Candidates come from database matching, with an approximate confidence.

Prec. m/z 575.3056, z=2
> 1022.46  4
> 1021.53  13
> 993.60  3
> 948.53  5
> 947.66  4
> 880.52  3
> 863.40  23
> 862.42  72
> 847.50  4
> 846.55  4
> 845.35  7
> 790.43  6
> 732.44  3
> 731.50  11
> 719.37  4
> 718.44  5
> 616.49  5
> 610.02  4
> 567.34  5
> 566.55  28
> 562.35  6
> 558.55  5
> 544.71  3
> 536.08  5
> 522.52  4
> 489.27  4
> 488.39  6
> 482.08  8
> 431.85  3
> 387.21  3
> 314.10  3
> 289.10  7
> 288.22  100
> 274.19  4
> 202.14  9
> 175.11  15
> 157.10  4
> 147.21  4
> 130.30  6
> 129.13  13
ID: RIYEANDLR
Chance of being right: 99%
Also possible: none close
Molecular formula: C49H80N16O16
Share of listed intensity explained: 66%
Bonds covered: 5 of 8
Organism: Methylorubrum extorquens
Residues whose order the peaks leave open: Y3-E4, A5-D7
Peaks accounted for:
> 1022.46  4 unknown
> 1021.53  13 unknown
> 993.60  3 y8
> 948.53  5 unknown
> 947.66  4 unknown
> 880.52  3 y7
> 863.40  23 b7 M+1
> 862.42  72 b7
> 847.50  4 unknown
> 846.55  4 b7-NH3 M+1
> 845.35  7 b7-NH3
> 790.43  6 unknown
> 732.44  3 unknown
> 731.50  11 unknown
> 719.37  4 unknown
> 718.44  5 unknown
> 616.49  5 unknown
> 610.02  4 unknown
> 567.34  5 unknown
> 566.55  28 p-H2O++
> 562.35  6 b4
> 558.55  5 unknown
> 544.71  3 unknown
> 536.08  5 unknown
> 522.52  4 unknown
> 489.27  4 unknown
> 488.39  6 unknown
> 482.08  8 unknown
> 431.85  3 unknown
> 387.21  3 unknown
> 314.10  3 unknown
> 289.10  7 unknown
> 288.22  100 y2
> 274.19  4 unknown
> 202.14  9 unknown
> 175.11  15 y1
> 157.10  4 y1-H2O
> 147.21  4 unknown
> 130.30  6 unknown
> 129.13  13 a1

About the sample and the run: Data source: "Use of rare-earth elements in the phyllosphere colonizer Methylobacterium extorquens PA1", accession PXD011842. The sample analysed here came from Methylorubrum extorquens PA1. Experimental condition: strain: PA1; material: bacterial cells. Digestion protease: trypsin. Spectra from Orbitrap Fusion, fragmentation method HCD. Fragment m/z values are accurate only to about 0.5.